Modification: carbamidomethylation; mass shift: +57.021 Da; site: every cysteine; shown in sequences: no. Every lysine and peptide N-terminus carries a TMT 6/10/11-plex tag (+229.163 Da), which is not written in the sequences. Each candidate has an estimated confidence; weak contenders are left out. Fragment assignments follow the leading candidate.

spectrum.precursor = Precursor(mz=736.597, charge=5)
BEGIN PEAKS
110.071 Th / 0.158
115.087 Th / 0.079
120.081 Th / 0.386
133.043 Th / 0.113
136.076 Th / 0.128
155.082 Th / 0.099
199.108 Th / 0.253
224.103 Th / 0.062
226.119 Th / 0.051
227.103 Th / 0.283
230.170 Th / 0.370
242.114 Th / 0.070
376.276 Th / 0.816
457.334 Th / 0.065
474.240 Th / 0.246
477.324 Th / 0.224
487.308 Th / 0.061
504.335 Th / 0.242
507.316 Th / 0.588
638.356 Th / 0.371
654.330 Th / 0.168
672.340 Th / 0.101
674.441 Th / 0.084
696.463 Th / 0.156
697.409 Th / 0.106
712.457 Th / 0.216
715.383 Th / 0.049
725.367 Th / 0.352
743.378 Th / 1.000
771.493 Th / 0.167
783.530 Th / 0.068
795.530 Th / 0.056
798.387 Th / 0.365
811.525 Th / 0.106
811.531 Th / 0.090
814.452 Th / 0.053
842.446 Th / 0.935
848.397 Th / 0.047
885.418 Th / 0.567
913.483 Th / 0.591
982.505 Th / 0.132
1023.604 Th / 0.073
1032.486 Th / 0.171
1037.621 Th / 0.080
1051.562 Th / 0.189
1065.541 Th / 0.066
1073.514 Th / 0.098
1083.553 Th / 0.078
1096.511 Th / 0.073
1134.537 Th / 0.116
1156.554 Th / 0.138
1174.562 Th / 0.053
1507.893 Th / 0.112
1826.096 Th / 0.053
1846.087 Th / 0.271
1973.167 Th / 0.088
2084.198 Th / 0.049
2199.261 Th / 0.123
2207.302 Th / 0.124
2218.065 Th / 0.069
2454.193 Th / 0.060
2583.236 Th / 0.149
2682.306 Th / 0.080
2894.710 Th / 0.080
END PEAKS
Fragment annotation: [(376.276, "y(1)"), (120.081, "imm. F"), (230.170, "whole tag"), (1846.087, "y(15)"), (504.335, "y(2)"), (771.493, "y(5)"), (110.071, "imm. H"), (2583.236, "b(22)"), (674.441, "y(4)"), (2682.306, "b(23)"), (1096.511, "b(8)"), (2218.065, "b(19)"), (487.308, "y(2)-NH3"), (2454.193, "b(21)"), (848.397, "b(6)")]
Proposed peptide: SQSSNDTFPTAM[+15.9949]HIAAAIEVHEVLLPGLQK
Posterior probability: 90%
Elemental formula: C157[13C]8H266N40[15N]2O50S
Protein match: Fumarate hydratase, mitochondrial (FH, P07954)
Protein positions: 184-213
Species: Homo sapiens
Measured neutral mass: 3677.949 Da
Residues the ladder does not order: S1-D6, T7-F8, P9-A15, A16-E19, V20-H21, G27-L28

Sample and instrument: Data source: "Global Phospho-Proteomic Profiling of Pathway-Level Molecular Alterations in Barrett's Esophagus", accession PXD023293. Taxon: Homo sapiens. Experimental condition: material: esophageal biopsy; multiplexed: Barrett's esophagus, paired adjacent normal and non-Barrett's control biopsies. Proteolysis: trypsin. The experiment used Q Exactive HF-X as its mass spectrometer. Where isotope peaks gave a fragment's charge, it was converted to its singly charged m/z.